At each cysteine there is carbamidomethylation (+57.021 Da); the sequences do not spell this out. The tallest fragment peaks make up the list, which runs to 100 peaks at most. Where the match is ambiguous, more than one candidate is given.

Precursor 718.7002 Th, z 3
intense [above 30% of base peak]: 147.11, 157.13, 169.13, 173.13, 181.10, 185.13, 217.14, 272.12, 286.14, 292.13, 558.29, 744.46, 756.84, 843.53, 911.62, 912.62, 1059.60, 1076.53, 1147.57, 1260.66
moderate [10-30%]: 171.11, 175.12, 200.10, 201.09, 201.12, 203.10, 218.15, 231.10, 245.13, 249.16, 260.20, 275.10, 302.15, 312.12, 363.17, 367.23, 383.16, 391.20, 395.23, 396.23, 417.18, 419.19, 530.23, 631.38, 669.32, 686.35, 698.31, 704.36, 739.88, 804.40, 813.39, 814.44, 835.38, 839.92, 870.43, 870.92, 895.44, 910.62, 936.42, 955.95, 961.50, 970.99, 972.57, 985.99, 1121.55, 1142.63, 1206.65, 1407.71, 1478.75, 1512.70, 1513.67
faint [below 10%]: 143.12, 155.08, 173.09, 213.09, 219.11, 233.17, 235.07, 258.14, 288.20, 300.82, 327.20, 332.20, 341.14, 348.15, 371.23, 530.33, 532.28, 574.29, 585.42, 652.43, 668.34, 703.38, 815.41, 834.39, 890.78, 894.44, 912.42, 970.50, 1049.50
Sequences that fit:
1) ALYQAEAFIADFKQPNEAK [secure]
PTMs: none
Precursor mass error: -0.3 ppm
Share of listed intensity explained: 35%
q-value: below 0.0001
Source protein: Serine protease inhibitor A3L (Serpina3l, P05544)
Location: 155-173
Protein's organism: Rattus norvegicus
Precursor neutral mass: 2153.079 Da
Marked peaks:
147.11,y1
157.13,a2
185.13,b2
201.12,y2-17
218.15,y2
272.12,internal-AEA
332.20,internal-AFI
341.14,internal-PNE
348.15,internal-EAF
391.20,internal-DFK
558.29,y5
574.29,y10^2+
668.34,y6-18
669.32,y6-17
686.35,y6
704.36,y12^2+
739.88,y13^2+
804.40,y14^2+
814.44,y7
839.92,y15^2+
894.44,b8
895.44,b16-18^2+
961.50,y8
1076.53,y9
1147.57,y10
1260.66,y11
1407.71,y12
1478.75,y13
Probable co-eluting peptide: TEM[Oxidation]SEVLTEILR [z=2] - y1 175.12, b2 231.10, y2 288.20, y5 631.38, y6 744.46, y7 843.53, y8 972.57, y9 1059.60

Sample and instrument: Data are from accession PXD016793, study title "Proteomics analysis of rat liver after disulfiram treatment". Sample species: Rattus norvegicus. Sample details: strain: Sprague-Dawley; material: liver; treatment: none (standard diet alone); dose: 0 mg/kg body weight; medium: standard diet; time: 12 weeks. Protease used: trypsin. Data were collected with HCD fragmentation on Q Exactive.